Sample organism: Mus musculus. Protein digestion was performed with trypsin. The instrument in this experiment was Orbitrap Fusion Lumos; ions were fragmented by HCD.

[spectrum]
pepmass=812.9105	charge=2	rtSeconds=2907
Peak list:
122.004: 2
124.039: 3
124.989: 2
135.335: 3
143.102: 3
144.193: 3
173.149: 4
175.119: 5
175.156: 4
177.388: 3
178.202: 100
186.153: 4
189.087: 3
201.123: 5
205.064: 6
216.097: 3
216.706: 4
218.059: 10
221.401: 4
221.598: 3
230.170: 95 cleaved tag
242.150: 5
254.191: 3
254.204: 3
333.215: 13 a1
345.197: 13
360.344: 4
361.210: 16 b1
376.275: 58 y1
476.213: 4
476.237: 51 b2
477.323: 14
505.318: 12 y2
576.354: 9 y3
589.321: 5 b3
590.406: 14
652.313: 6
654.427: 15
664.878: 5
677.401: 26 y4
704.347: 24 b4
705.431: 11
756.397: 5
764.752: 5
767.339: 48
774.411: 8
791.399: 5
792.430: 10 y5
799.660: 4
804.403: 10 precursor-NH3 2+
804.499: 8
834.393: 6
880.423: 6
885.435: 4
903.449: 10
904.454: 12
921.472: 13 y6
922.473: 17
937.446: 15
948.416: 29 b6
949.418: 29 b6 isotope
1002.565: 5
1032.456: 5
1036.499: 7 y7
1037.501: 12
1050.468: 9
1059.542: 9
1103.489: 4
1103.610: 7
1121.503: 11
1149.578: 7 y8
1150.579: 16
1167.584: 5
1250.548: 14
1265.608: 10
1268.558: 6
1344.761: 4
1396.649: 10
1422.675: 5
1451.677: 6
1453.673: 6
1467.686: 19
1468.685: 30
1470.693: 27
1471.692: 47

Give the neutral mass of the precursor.
In daltons, 1623.806, from (m/z − 1.00728) × 2.

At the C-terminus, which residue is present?
Lysine, written K.

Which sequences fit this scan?
[+229.1629]-MDIDEDTAEK[+229.1629] - 0.99

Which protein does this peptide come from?
3-keto-steroid reductase/17-beta-hydroxysteroid dehydrogenase 7 (Hsd17b7, O88736), residues 302 to 311.

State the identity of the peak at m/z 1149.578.
It is y8 at m/z 1149.578: the last 8 residues (IDEDTAEK), charge 1+.